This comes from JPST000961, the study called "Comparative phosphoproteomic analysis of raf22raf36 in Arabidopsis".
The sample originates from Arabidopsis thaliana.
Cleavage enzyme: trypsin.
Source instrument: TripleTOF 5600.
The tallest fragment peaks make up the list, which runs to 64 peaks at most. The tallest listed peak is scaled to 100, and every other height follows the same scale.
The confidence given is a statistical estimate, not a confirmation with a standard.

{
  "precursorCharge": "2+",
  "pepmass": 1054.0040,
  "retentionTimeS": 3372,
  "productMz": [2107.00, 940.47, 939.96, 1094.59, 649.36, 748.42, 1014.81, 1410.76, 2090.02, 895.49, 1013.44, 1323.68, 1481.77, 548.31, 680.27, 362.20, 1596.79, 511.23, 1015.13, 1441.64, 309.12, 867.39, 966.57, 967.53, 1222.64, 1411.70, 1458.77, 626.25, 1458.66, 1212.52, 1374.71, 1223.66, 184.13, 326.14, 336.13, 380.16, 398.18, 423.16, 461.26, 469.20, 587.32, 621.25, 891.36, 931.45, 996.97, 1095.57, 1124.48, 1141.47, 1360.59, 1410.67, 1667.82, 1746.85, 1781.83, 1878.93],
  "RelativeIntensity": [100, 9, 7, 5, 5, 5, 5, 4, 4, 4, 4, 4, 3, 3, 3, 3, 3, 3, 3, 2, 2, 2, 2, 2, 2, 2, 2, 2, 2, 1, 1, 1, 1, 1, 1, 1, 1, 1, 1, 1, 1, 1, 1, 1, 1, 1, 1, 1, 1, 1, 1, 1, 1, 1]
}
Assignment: NNPNADASTQQAFVTSVTNK (prob. 0.99)
Calculated mass: 2105.9978 Da | Precursor error: -2.1 ppm | Explained intensity: 76% | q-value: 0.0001 | From protein: Inactive GDSL esterase/lipase-like protein 23 (GLL23, Q8W4H8) | Residues: 169-188 | Species: Arabidopsis thaliana | Measured neutral mass: 2105.993 Da | Order not shown by the fragments: A7-S8, S16-V17, T18-K20
Peak assignments: 309.12 b3-NH3; 326.14 b3; 362.20 y3; 423.16 b4-NH3; 511.23 b5; 548.31 y5; 626.25 b6; 649.36 y6; 680.27 b7-NH3; 748.42 y7; 895.49 y8; 931.45 y18-NH3++; 939.96 y18++; 996.97 y19++; 1013.44 b10; 1094.59 y10; 1124.48 b11-NH3; 1141.47 b11; 1212.52 b12; 1222.64 y11; 1323.68 y12; 1441.64 b14-NH3; 1458.66 b14; 1481.77 y14; 1596.79 y15; 1667.82 y16; 1878.93 y18; 2107.00 precursor